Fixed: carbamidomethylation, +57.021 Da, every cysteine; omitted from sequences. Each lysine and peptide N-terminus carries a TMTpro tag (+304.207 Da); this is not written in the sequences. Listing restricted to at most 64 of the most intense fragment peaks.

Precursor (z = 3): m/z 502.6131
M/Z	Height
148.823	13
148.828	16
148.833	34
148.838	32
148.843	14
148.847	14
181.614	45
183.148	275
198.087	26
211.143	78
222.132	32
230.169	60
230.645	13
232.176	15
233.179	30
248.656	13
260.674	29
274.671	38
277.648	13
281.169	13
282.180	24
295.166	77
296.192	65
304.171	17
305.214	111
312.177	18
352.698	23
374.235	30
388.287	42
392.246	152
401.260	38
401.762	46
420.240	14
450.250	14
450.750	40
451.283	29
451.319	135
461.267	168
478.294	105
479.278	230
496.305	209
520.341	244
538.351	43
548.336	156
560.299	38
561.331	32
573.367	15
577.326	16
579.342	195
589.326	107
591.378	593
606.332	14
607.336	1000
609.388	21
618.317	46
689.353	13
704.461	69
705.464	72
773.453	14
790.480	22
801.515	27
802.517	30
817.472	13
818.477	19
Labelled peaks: y1 at 451.319, y2 at 618.317, y3 at 689.353, y5++ at 450.250, b1 at 392.246, b2 at 479.278, b3 at 607.336, b5 at 817.472, y2-H3PO4 at 520.341, y2-H3PO4++ at 260.674, y3-H3PO4 at 591.378, y3-H3PO4++ at 296.192, y4-H3PO4 at 704.461, y5-H3PO4 at 801.515, y5-H3PO4++ at 401.260, b2-H2O at 461.267, b3-H2O at 589.326, a2 at 451.283, a3 at 579.342, PL-CO internal at 183.148, PL internal at 211.143, PLA internal at 282.180, cleaved tag at 305.214
Top candidate: SSQPLAS[Phospho]K (99%)
Modifications: phosphorylation on S7
Explained intensity: 70%
Neutral mass: 1504.817 Da
Order not fixed by the main ion series: P4-L5

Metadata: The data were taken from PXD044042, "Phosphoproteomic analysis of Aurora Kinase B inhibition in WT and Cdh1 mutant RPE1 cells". The sample under study is from Homo sapiens. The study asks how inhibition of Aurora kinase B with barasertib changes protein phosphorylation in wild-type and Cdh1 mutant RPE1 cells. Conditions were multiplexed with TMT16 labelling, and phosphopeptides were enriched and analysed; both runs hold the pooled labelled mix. Sample details: strain: RPE1; material: cells; tmt mix: wild type and Cdh1 mutant, barasertib and untreated. The digest was prepared with trypsin. Tandem mass spectra were obtained on Orbitrap Eclipse by means of HCD fragmentation.